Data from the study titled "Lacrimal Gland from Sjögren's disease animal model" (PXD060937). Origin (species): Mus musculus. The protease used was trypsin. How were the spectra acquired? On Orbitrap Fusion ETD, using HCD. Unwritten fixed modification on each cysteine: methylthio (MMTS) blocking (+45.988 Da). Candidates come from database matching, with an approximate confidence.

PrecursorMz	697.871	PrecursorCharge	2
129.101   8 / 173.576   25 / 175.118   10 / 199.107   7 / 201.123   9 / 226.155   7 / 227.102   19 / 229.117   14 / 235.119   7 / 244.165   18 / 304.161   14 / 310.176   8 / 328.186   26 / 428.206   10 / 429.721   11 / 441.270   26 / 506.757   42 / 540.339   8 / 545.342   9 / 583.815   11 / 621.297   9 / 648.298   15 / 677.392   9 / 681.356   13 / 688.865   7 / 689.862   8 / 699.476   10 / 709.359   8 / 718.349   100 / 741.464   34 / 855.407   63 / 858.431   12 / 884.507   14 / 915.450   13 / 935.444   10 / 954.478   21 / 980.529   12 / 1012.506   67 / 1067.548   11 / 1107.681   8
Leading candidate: EVVLVHPGGGSTSR
Est. probability: 0.99
Modified residues: none; Elemental formula: C59H99N19O20; Matched intensity: 48%; Backbone bonds with an ion: 7 of 13; Protein's organism: Mus musculus; Observed mass: 1393.727 Da; Cleavage: one end was not made by the enzyme; Residues the ladder does not order: E1-V2, G8-S13
Fragment assignments:
- 175.118: y1
- 621.297: y7
- 718.349: y8
- 855.407: y9
- 428.206: y9++
- 954.478: y10
- 1067.548: y11
- 583.815: y12++
- 229.117: b2
- 328.186: b3
- 441.270: b4
- 540.339: b5
- 677.392: b6
- 310.176: b3-H2O
- 201.123: a2
- 688.865: precursor-H2O++
- 235.119: internal HP